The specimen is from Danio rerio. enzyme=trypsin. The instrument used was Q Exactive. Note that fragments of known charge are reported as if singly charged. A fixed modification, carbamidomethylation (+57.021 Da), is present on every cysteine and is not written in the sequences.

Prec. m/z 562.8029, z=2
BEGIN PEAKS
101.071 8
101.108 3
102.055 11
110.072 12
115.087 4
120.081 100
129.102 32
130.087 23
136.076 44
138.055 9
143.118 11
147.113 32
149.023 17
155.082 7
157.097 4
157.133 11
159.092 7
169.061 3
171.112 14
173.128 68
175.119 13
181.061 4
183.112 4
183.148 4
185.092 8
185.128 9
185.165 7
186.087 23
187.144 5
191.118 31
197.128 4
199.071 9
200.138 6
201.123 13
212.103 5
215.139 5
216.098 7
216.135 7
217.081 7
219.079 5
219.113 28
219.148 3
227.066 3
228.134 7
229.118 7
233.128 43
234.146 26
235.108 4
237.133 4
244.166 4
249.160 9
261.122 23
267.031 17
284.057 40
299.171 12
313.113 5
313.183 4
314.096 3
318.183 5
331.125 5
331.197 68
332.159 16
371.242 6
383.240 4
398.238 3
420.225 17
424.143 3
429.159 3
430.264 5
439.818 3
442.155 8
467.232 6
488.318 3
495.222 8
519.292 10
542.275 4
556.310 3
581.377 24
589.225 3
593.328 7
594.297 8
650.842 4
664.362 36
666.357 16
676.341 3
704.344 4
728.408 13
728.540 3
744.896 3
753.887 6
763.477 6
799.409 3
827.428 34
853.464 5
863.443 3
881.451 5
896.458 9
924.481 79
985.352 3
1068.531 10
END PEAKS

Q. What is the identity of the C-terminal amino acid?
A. That is lysine (K).

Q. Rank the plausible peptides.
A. SLPYAYVPSK
Probability correct: 0.99

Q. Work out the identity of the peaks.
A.
- 147.113: y1
- 234.146: y2
- 331.197: y3
- 430.264: y4
- 593.328: y5
- 664.362: y6
- 827.428: y7
- 924.481: y8
- 519.292: y9(2+)
- 201.123: b2
- 129.102: y1-H2O
- 130.087: y1-NH3
- 216.135: y2-H2O
- 313.183: y3-H2O
- 183.112: b2-H2O
- 173.128: a2
- 332.159: int PYA
- 495.222: int PYAY
- 101.108: imm. K
- 136.076: imm. Y

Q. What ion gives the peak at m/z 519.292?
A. At m/z 519.292: y9(2+), corresponding to the last 9 residues (LPYAYVPSK), charge 2+.

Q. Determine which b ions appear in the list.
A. b2.

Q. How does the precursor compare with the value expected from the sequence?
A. The expected m/z is 562.8030, making the error -0.1 ppm.